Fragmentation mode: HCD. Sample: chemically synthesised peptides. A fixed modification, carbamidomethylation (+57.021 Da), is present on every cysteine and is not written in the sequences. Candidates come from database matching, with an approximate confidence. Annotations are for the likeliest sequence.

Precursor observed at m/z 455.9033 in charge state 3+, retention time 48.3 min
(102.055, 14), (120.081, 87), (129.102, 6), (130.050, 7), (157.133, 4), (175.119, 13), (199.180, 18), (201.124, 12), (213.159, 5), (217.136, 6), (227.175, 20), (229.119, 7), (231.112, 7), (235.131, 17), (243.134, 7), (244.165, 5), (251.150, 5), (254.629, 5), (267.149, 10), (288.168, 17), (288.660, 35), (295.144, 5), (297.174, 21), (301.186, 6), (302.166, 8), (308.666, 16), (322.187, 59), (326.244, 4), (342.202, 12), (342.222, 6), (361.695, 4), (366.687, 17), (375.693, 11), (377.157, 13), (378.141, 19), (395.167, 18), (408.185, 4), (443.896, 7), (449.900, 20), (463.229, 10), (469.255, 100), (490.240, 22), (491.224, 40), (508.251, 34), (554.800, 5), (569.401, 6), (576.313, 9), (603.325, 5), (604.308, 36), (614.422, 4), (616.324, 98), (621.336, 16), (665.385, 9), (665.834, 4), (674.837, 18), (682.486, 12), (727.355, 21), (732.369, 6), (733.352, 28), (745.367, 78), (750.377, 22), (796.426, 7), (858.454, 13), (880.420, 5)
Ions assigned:
  175.119 y1
  322.187 y2
  469.255 y3
  235.131 y3++
  616.324 y4
  308.666 y4++
  745.367 y5
  858.454 y6
  554.800 y8++
  395.167 b3
  508.251 b4
  254.629 b4++
  621.336 b5
  750.377 b6
  375.693 b6++
  727.355 y5-H2O
  377.157 b3-H2O
  378.141 b3-NH3
  490.240 b4-H2O
  491.224 b4-NH3
  603.325 b5-H2O
  604.308 b5-NH3
  302.166 b5-H2O++
  732.369 b6-H2O
  733.352 b6-NH3
  366.687 b6-H2O++
  880.420 b7-NH3
  449.900 prec-H2O+++
  199.180 LI-CO internal
  227.175 LI internal
  243.134 IE internal
  251.150 HL internal
  267.149 FF-CO internal
  295.144 FF internal
  102.055 Imm-E
  120.081 Imm-F
Ranking:
- QEHLIEFFFR | 0.99
PTMs: none; Chemical formula: C66H92N16O16; Theoretical neutral mass: 1364.6877 Da; Mass error: +0.3 ppm; Share of listed intensity explained: 78%; Precursor neutral mass: 1364.688 Da; Order not fixed by the main ion series: Q1-E2